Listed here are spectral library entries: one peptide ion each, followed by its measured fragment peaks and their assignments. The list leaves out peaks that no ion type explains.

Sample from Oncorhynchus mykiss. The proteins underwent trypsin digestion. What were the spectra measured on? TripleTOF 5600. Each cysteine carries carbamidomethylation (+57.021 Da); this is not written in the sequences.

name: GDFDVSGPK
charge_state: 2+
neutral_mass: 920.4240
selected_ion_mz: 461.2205
peaks:
  235.106: 10  # internal DF-CO
  244.163: 13  # y2
  263.102: 11  # internal DF
  301.186: 7  # y3
  375.194: 20  # y7(2+)
  388.217: 33  # y4
  417.140: 5  # b4-H2O
  435.152: 5  # b4
  452.212: 10  # precursor-H2O(2+)
  487.284: 45  # y5
  602.316: 85  # y6
  731.372: 3  # y7-H2O
  749.381: 100  # y7
Chance of being right: 99%

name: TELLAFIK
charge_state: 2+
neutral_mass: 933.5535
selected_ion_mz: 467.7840
peaks:
  203.105: 52  # a2
  219.113: 6  # internal AF
  227.178: 9  # internal LL
  231.101: 42  # b2
  260.200: 10  # y2
  261.160: 2  # internal FI
  298.214: 10  # internal LLA
  326.168: 5  # b3-H2O
  344.176: 7  # b3
  407.273: 8  # y3
  478.305: 30  # y4
  591.391: 29  # y5
  704.468: 100  # y6
  815.502: 3  # y7-H2O
  833.518: 12  # y7
Chance of being right: 99%

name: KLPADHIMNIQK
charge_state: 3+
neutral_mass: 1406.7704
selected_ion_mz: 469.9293
peaks:
  242.189: 11  # b2
  275.170: 14  # y2
  284.125: 16  # internal PAD
  499.760: 14  # y8(2+)
  502.299: 14  # y4
  525.300: 14  # b5
  535.278: 16  # y9(2+)
  583.807: 100  # y10(2+)
  633.344: 39  # y5
  758.419: 11  # b7-NH3
  1020.527: 14  # b9
Chance of being right: 99%

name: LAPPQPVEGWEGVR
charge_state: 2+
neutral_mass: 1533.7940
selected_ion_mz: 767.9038
peaks:
  229.118: 2  # internal VE
  323.172: 14  # internal PPQ
  331.209: 2  # y3
  627.324: 4  # y11(2+)
  675.840: 100  # y12(2+)
  703.356: 15  # y6
  814.399: 2  # y7-H2O
  832.393: 12  # y7
  931.457: 5  # y8
  1011.475: 3  # y9-NH3
  1028.516: 79  # y9
  1139.547: 6  # y10-NH3
  1156.582: 7  # y10
  1253.629: 25  # y11
  1350.675: 4  # y12
Chance of being right: 99%

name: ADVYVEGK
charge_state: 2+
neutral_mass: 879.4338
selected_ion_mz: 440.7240
peaks:
  204.132: 22  # y2
  286.137: 18  # b3
  333.181: 22  # y3
  432.239: 36  # y4
  595.310: 100  # y5
  694.366: 42  # y6
  809.402: 25  # y7
Chance of being right: 99%

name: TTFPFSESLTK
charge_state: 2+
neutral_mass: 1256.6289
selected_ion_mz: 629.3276
peaks:
  203.101: 7  # b2
  245.128: 9  # internal FP
  248.162: 8  # y2
  332.160: 17  # b3-H2O
  448.274: 5  # y4
  454.743: 21  # y8(2+)
  548.236: 4  # internal PFSES
  577.321: 6  # y5
  664.354: 20  # y6
  811.419: 20  # y7
  908.467: 100  # y8
  1055.538: 16  # y9
Chance of being right: 90%